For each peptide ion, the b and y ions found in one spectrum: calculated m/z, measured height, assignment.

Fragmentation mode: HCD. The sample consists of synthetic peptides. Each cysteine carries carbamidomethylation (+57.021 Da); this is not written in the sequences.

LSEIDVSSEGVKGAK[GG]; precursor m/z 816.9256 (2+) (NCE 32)
201.1234	140	b2
261.1557	200	y1
330.1660	410	b3
332.1928	80	y2
389.2143	150	y3
443.2500	30	b4
517.3093	460	y4
558.2770	150	b5
616.3777	80	y5
657.3454	40	b6
673.3992	300	y6
744.3774	30	b7
760.3835	50	y14^2
802.4418	110	y7
889.4738	330	y8
976.5058	999	y9
1075.5742	270	y10
1190.6012	460	y11
1303.6852	110	y12
1372.6954	40	b14
1432.7278	40	y13

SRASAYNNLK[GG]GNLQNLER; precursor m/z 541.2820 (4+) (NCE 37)
158.0924	30	b3^2
175.1190	370	y1
237.1270	20	b5^2
244.1404	50	b2
304.1616	280	y2
315.1775	30	b3
375.6801	40	b7^2
402.2096	140	b4
417.2456	290	y3
432.7016	50	b8^2
472.2514	20	y8^2
473.2467	749	b5
531.2885	999	y4
593.3204	80	y9^2
610.3126	30	b10^2
636.3100	440	b6
638.8233	30	b11^2
659.3471	430	y5
750.3529	410	b7
772.4312	130	y6
864.3959	410	b8
886.4741	120	y7
943.4955	450	y8
977.4799	260	b9
994.5009	180	b17^2
1185.6334	60	y9
1219.6178	20	b10

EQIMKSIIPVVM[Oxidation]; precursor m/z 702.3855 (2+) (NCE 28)
166.0532	809	y1
258.1085	150	b2
265.1216	869	y2
364.1901	30	y3
371.1925	100	b3
461.2428	999	y4
502.2330	60	b4
520.7941	30	b9^2
570.3283	60	b10^2
574.3269	80	y5
619.8625	30	b11^2
717.3600	30	b6
830.4440	90	b7
902.5380	30	y8
943.5281	310	b8
1033.5785	40	y9
1139.6493	200	b10
1146.6625	50	y10
1238.7177	90	b11

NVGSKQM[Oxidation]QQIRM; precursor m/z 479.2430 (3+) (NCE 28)
150.0583	50	y1
214.1186	100	b2
306.1594	40	y2
419.2435	40	y3
475.7310	10	y7^2
539.7784	60	y8^2
547.3021	40	y4
583.2944	70	y9^2
611.8052	999	y10^2
643.8353	30	b11^2
661.3394	50	y11^2
675.3607	30	y5
822.3961	30	y6
950.4547	40	y7

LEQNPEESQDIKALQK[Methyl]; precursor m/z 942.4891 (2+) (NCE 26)
161.1284	40	y1
243.1339	50	b2
289.1870	60	y2
371.1925	180	b3
473.3082	140	y4
485.2354	290	b4
601.4032	80	y5
700.3750	699	y12^2
714.4872	190	y6
757.3965	480	y13^2
821.4258	779	y14^2
840.3734	60	b7
885.9471	80	y15^2
927.4054	40	b8
957.5728	140	y8
1044.6047	320	y9
1170.4910	70	b10
1173.6473	220	y10
1302.6899	80	y11
1399.7427	999	y12
1513.7856	150	y13
1595.7911	50	b14
1723.8497	60	b15